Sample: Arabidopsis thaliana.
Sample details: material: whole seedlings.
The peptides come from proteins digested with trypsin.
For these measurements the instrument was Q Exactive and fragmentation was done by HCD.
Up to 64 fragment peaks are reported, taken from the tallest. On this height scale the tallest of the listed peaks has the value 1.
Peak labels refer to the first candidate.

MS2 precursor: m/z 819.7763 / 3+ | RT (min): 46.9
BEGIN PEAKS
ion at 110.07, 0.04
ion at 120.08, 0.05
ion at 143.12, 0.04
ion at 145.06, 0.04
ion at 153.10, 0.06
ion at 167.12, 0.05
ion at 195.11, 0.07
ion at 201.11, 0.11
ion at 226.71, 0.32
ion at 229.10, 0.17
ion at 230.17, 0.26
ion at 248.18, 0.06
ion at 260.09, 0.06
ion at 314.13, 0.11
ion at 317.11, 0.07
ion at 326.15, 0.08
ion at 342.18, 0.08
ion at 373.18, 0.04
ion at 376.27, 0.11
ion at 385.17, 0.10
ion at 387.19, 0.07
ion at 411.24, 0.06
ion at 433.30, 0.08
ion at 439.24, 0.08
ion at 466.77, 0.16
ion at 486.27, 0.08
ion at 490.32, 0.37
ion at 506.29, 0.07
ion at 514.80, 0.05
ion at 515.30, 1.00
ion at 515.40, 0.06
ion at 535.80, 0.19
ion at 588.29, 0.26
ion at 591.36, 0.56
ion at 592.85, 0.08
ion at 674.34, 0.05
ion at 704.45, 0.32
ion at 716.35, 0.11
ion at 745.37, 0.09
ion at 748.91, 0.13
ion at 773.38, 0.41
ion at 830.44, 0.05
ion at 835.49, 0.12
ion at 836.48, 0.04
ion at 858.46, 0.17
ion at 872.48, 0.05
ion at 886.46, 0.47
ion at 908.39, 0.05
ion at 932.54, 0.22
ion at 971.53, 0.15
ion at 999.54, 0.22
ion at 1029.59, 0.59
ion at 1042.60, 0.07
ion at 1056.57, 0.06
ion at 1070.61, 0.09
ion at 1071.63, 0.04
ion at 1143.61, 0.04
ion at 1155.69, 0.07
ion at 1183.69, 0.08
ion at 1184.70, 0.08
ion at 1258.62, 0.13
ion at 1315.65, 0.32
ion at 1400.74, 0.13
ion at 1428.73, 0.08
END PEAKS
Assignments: 376.27 y1 +K(+229.16); 433.30 y2 +G; 490.32 y3 +G; 591.36 y4 +T; 704.45 y5 +L; 835.49 y6 +M; 932.54 y7 +P; 466.77 y7^2; 1029.59 y8 +P; 515.30 y8^2; 588.29 b3 +(+229.16)-GWD; 716.35 b4 +Q; 773.38 b5 +G; 886.46 b6 +I; 999.54 b7 +L; 1056.57 b8 +G; 1258.62 b10 +SD; 1315.65 b11 +G; 1428.73 b12 +I; 506.29 y8-H2O^2; 745.37 a5; 858.46 a6; 1400.74 a12; 145.06 internal GS; 167.12 internal PP-CO; 195.11 internal PP; 201.11 internal PM-CO; 229.10 internal PM; 260.09 internal GSD; 317.11 internal GSDG; 326.15 internal PPM; 342.18 internal PML; 439.24 internal IPPM; 230.17 whole tag; 836.48 y6 isotope
Best match: (+229.16)-GWDQGILGSDGIPPMLTGGK(+229.16) 0.99
Mods: a TMT 6/10/11-plex tag on the N-terminus and a TMT 6/10/11-plex tag on K20
Precursor error: -2.8 ppm
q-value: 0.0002
Measured neutral mass: 2456.307 Da
Stretches of unproven order: G1-D3, S9-D10